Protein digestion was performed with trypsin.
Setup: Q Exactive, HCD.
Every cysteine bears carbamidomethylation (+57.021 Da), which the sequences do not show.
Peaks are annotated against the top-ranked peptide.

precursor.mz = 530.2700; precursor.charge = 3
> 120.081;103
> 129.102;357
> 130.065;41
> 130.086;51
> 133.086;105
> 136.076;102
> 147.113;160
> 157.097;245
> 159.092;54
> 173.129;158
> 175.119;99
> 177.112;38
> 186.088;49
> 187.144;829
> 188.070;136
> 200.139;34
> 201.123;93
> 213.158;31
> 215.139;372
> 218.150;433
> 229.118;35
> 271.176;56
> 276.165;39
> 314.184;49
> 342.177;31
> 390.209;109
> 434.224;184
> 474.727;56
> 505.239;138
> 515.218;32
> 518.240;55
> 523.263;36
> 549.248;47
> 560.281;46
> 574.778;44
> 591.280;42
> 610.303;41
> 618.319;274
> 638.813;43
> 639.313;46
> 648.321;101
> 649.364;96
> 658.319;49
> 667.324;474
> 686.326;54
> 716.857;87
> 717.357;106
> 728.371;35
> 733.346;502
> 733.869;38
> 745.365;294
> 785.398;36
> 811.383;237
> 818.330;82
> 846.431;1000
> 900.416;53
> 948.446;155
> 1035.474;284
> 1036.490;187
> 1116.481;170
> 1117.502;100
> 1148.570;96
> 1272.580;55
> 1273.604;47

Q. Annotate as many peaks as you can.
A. y1 +K 147.113 | y2 +A 218.150 | y4 +TD 434.224 | y5 +D 549.248 | y6 +V 648.321 | y7 +Y 811.383 | y8 +H 948.446 | y8^2+ 474.727 | y9 +S 1035.474 | y9^2+ 518.240 | y10 +I 1148.570 | y10^2+ 574.778 | y11^2+ +A 610.303 | y12^2+ +G 638.813 | y13^2+ +G 667.324 | y14^2+ +V 716.857 | y15^2+ +G 745.365 | b2 +VG 157.097 | b14^2+ 686.326 | y1-NH3 130.086 | y2-H2O 200.139 | y2-NH3 201.123 | y13-H2O^2+ 658.319 | a2 129.102 | internal GGA 186.088 | Imm-Y 136.076 | y12^2+ isotope 639.313 | y14^2+ isotope 717.357

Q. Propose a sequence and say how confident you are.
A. VGVGGAISHYVDTDAK - 0.99

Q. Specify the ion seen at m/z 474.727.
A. The m/z 474.727 peak is y8^2+, meaning the last 8 residues (HYVDTDAK), charge 2+.